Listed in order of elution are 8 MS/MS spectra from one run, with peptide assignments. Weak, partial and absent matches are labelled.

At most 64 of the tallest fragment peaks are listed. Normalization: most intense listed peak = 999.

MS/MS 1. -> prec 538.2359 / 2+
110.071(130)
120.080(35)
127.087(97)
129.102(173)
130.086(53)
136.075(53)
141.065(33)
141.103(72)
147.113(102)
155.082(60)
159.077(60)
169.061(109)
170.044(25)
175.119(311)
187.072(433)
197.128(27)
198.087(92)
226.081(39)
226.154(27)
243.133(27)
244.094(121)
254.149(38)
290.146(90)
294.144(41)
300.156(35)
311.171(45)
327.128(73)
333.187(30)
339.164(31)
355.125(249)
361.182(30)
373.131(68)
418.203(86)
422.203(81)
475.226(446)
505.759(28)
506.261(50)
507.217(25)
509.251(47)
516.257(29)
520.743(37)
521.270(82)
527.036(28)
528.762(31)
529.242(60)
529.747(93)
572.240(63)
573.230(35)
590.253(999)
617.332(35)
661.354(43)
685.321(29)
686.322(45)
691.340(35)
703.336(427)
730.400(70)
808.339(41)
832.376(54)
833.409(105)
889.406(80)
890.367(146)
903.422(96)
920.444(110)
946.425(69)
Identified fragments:
| m/z | ion |
|---|---|
| 175.119 | y1 +R |
| 290.146 | y2 +D |
| 361.182 | y3 +A |
| 418.203 | y4 +G |
| 475.226 | y5 +G |
| 590.253 | y6 +N[+0.9840] |
| 703.336 | y7 +L |
| 832.376 | y8 +E |
| 889.406 | y9 +G |
| 946.425 | y10 +G |
| 187.072 | b2 +EG |
| 244.094 | b3 +G |
| 373.131 | b4 +E |
| 572.240 | y6-H2O |
| 573.230 | y6-NH3 |
| 685.321 | y7-H2O |
| 686.322 | y7-NH3 |
| 169.061 | b2-H2O |
| 226.081 | b3-H2O |
| 355.125 | b4-H2O |
| 159.077 | a2 |
| 243.133 | int(EL) |
| 300.156 | int(GEL) |
Top hit: EGGELN[+0.9840]GGADR (confidence 0.99)
Elemental formula: C41H66N14O20
Monoisotopic mass: 1074.4578 Da
Order taken from the database: none

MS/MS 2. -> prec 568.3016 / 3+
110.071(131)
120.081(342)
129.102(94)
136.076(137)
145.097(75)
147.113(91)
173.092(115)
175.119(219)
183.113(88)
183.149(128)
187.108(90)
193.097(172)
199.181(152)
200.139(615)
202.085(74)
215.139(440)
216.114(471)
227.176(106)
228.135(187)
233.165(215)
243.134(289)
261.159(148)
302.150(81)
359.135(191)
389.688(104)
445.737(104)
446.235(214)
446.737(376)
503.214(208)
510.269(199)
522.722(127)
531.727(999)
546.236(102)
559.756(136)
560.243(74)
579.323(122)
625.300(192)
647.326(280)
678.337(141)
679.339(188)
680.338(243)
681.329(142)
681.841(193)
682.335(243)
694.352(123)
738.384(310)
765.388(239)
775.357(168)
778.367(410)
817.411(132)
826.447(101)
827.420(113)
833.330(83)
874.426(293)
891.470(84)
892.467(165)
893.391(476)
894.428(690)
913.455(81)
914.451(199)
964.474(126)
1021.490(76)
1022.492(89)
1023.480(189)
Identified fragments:
| m/z | ion |
|---|---|
| 147.113 | y1 +K |
| 678.337 | y5 |
| 625.300 | y10 2+ |
| 738.384 | y12 2+ +LL |
| 228.135 | b2 +NI |
| 129.102 | y1-H2O |
| 200.139 | a2 |
| 110.071 | H immonium |
Top hit: NILLSNEQLEHAH[+57.0215]K (confidence 0.20); alternatively NILLSNEQLEH[+57.0215]AHK (confidence 0.15)
The peaks do not settle the modification site.

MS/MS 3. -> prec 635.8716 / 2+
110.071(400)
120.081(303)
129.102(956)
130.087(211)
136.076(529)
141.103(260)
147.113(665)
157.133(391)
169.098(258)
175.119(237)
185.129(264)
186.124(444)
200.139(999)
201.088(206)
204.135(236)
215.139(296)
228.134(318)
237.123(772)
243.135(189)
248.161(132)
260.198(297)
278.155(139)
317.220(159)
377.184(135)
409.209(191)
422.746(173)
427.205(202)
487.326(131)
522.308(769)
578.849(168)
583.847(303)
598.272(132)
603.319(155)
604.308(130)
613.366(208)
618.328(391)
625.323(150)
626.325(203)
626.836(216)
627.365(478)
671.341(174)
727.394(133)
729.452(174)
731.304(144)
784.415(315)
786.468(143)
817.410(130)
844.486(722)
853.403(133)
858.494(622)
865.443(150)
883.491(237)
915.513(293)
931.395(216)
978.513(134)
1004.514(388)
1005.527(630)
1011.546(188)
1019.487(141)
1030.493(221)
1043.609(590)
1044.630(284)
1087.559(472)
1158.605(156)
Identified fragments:
| m/z | ion |
|---|---|
| 147.113 | y1 +K |
| 260.198 | y2 +L |
| 487.326 | y4 +VQ |
| 729.452 | y6 +EI |
| 858.494 | y7 +E |
| 1043.609 | y8 +K[+57.0215] |
| 522.308 | y8 2+ |
| 578.849 | y9 2+ +L |
| 228.134 | b2 +NL |
| 671.341 | b5 +K[+57.0215]EE |
| 784.415 | b6 +I |
| 883.491 | b7 +V |
| 1011.546 | b8 +Q |
| 129.102 | y1-H2O |
| 130.087 | y1-NH3 |
| 200.139 | a2 |
| 627.365 | parent-NH3 2+ |
Top hit: NLK[+57.0215]EEIVQLK (confidence 0.55); alternatively NLKE[+57.0215]EIVQLK (confidence 0.15); alternatively NLKEE[+57.0215]IVQLK (confidence 0.10)
The peaks do not settle the modification site.

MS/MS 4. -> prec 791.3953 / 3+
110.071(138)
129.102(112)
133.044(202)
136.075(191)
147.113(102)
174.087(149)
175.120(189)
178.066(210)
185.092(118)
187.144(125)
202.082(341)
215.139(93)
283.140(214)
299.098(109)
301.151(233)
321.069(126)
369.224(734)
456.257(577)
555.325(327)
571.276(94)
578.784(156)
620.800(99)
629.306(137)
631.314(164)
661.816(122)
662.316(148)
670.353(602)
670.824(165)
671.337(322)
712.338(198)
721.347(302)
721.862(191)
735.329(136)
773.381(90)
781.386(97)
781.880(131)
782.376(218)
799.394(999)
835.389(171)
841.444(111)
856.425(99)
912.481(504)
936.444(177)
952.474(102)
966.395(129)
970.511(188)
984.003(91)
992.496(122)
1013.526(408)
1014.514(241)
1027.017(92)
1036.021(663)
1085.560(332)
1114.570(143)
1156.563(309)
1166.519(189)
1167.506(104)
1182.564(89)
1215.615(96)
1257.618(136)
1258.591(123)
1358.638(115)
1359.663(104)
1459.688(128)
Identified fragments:
| m/z | ion |
|---|---|
| 175.120 | y1 +R |
| 369.224 | y3 +PP |
| 456.257 | y4 +S |
| 555.325 | y5 +V |
| 670.353 | y6 +D |
| 799.394 | y7 +E |
| 912.481 | y8 +L |
| 1013.526 | y9 +T |
| 1114.570 | y10 +T |
| 1215.615 | y11 +T |
| 992.496 | y18 2+ |
| 1036.021 | y19 2+ +S |
| 1085.560 | y20 2+ +V |
| 202.082 | b2 +NS |
| 301.151 | b3 +V |
| 631.314 | b6 +SSR |
| 841.444 | b8 +PL |
| 970.511 | b9 +E |
| 1156.563 | b11 +GE |
| 578.784 | b11 2+ |
| 1257.618 | b12 +T |
| 629.306 | b12 2+ |
| 1358.638 | b13 +T |
| 1459.688 | b14 +T |
| 781.386 | y7-H2O |
| 782.376 | y7-NH3 |
| 984.003 | y18-NH3 2+ |
| 1027.017 | y19-H2O 2+ |
| 283.140 | b3-H2O |
| 952.474 | b9-H2O |
| 620.800 | b12-NH3 2+ |
| 670.824 | b13-H2O 2+ |
| 721.347 | b14-H2O 2+ |
| 174.087 | a2 |
| 185.092 | int(SP) |
| 187.144 | int(TL-CO) |
| 215.139 | int(TL) |
Top hit: NSVSSRPLEGETTTLEDVSPPR at M+1 (confidence 0.99)
Elemental formula: C98H163N29O39
Monoisotopic mass: 2370.1663 Da
Order taken from the database: N1-S2, S5-R6, P7-L8, G10-E11

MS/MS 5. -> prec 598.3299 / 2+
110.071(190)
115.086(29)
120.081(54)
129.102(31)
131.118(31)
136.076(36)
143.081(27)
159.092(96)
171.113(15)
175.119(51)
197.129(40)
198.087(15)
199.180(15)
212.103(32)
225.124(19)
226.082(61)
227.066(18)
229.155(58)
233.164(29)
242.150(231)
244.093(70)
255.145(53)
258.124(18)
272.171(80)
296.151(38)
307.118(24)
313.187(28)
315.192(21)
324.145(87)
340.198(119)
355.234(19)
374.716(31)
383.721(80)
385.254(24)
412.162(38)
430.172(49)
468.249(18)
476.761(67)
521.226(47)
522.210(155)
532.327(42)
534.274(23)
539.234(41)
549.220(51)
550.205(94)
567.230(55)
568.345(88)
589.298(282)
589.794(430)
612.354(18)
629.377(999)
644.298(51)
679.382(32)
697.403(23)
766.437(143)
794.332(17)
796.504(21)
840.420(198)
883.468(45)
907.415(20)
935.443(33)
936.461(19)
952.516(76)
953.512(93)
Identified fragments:
| m/z | ion |
|---|---|
| 229.155 | y2 +PL |
| 568.345 | y5 +PNK |
| 883.468 | y7 +WE |
| 143.081 | b2 +AA |
| 242.150 | b3 +V |
| 313.187 | b4 +A |
| 679.382 | y6-H2O |
| 115.086 | a2 |
| 159.092 | W immonium |
Top hit: AAVAWEPNKPL (confidence 0.55)

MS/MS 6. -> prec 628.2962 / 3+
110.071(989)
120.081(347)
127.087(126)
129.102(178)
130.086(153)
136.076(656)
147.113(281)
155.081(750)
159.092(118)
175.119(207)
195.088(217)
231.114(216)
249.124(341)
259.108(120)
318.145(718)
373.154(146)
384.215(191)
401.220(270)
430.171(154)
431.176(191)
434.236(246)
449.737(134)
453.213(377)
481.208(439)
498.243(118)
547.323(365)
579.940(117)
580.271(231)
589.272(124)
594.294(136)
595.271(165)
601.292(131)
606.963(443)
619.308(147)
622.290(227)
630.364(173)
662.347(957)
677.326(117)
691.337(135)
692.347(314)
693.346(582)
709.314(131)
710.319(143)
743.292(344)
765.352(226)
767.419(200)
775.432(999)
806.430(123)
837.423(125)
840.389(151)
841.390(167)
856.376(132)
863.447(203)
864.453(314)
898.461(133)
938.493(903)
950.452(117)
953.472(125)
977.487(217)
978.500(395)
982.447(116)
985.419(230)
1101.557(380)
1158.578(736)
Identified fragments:
| m/z | ion |
|---|---|
| 401.220 | y3 +PWV |
| 630.364 | y5 +TK |
| 767.419 | y6 +H |
| 384.215 | y6 2+ |
| 898.461 | y7 +M |
| 449.737 | y7 2+ |
| 195.088 | b2 +HG |
| 743.292 | b7 |
| 856.376 | b8 +L |
| 985.419 | b9 +E |
| 606.963 | parent-CH4SO 3+ |
| 622.290 | parent-H2O 3+ |
| 110.071 | H immonium |
| 159.092 | W immonium |
Top hit: HGM[+15.9949]WGSALEMHTKPWV (confidence 0.85)
Elemental formula: C85H123N23O22S2
Monoisotopic mass: 1881.8654 Da
Order taken from the database: H1-G2, M3-A7, T12-K13, P14-V16

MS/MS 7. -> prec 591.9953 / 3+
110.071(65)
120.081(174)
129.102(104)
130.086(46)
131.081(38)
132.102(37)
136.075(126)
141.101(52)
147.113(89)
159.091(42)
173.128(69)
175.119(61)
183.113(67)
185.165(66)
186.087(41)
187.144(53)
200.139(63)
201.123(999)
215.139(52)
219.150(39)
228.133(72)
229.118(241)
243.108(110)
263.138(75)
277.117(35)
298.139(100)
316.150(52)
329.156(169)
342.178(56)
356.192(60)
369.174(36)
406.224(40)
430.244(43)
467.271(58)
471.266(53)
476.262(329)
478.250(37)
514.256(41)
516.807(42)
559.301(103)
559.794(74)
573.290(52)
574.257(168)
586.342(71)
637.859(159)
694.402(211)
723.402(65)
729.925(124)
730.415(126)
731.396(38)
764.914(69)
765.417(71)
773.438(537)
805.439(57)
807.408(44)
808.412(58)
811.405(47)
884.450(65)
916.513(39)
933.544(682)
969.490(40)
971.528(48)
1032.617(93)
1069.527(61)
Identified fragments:
| m/z | ion |
|---|---|
| 147.113 | y1 +K |
| 430.244 | y3 +PW |
| 586.342 | y4 +R |
| 723.402 | y5 +H |
| 933.544 | y7 +PL |
| 467.271 | y7 2+ |
| 1032.617 | y8 +V |
| 516.807 | y8 2+ |
| 637.859 | y10 2+ +NQ |
| 694.402 | y11 2+ +I |
| 729.925 | y12 2+ +A |
| 773.438 | y13 2+ +S |
| 229.118 | b2 +N[+0.9840]L |
| 316.150 | b3 +S |
| 129.102 | y1-H2O |
| 130.086 | y1-NH3 |
| 916.513 | y7-NH3 |
| 764.914 | y13-NH3 2+ |
| 298.139 | b3-H2O |
| 369.174 | b4-H2O |
| 805.439 | b14-H2O 2+ |
| 201.123 | a2 |
| 200.139 | int(IN-CO) |
| 228.133 | int(IN) |
| 243.108 | int(NQ) |
| 342.178 | int(NQV) |
| 356.192 | int(INQ) |
| 110.071 | H immonium |
| 159.091 | W immonium |
| 765.417 | y13-NH3 2+ isotope |
Top hit: N[+0.9840]LSAINQVPLHRPWK (confidence 0.98)
Elemental formula: C81H128N24O21
Monoisotopic mass: 1772.9686 Da
Order taken from the database: N1-L2, N6-Q7, P9-L10, P13-W14

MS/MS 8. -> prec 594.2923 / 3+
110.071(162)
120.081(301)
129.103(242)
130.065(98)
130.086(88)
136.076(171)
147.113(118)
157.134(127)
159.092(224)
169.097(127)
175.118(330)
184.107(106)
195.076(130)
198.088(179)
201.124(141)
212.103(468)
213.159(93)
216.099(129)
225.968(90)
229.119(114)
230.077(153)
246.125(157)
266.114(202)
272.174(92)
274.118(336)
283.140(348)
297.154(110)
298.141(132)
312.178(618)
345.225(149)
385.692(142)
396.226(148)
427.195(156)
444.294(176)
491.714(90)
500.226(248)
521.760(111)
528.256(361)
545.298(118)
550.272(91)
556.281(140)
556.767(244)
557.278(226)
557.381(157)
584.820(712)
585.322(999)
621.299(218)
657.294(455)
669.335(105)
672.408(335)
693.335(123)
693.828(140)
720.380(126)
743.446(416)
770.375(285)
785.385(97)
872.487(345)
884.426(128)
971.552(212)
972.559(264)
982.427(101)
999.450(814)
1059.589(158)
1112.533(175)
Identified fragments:
| m/z | ion |
|---|---|
| 175.118 | y1 +R |
| 312.178 | y2 +H |
| 528.256 | y4 +TD |
| 657.294 | y5 +E |
| 770.375 | y6 +L |
| 385.692 | y6 2+ |
| 884.426 | y7 +N |
| 999.450 | y8 +N[+0.9840] |
| 500.226 | y8 2+ |
| 1112.533 | y9 +I |
| 556.767 | y9 2+ |
| 693.335 | y11 2+ +SW |
| 785.385 | y13 2+ +AI |
| 556.281 | y14 3+ +P |
| 212.103 | b2 +NP |
| 283.140 | b3 +A |
| 396.226 | b4 +I |
| 669.335 | b6 +SW |
| 982.427 | y8-NH3 |
| 491.714 | y8-NH3 2+ |
| 195.076 | b2-NH3 |
| 266.114 | b3-NH3 |
| 184.107 | a2 |
| 169.097 | int(PA) |
| 201.124 | int(IS) |
| 229.119 | int(IN[+0.9840]) |
| 230.077 | int(N[+0.9840]N) |
| 246.125 | int(SW-CO) |
| 274.118 | int(SW) |
| 110.071 | H immonium |
| 159.092 | W immonium |
Top hit: NPAISWIN[+0.9840]NLETDHR (confidence 0.90); alternatively NPAISWINN[+0.9840]LETDHR (confidence 0.05)
The peaks do not settle the modification site.
Elemental formula: C77H117N23O26
Monoisotopic mass: 1779.8540 Da
Order taken from the database: S5-W6, T12-D13

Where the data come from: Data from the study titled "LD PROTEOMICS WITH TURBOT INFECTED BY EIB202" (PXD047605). The sample was taken from Scophthalmus maximus. Sample conditions: material: liver lipid droplets; time: 48 hours post-injection; treatment: PBS injection (control). The proteins had been digested by trypsin. Acquisition: HCD on Q Exactive HF.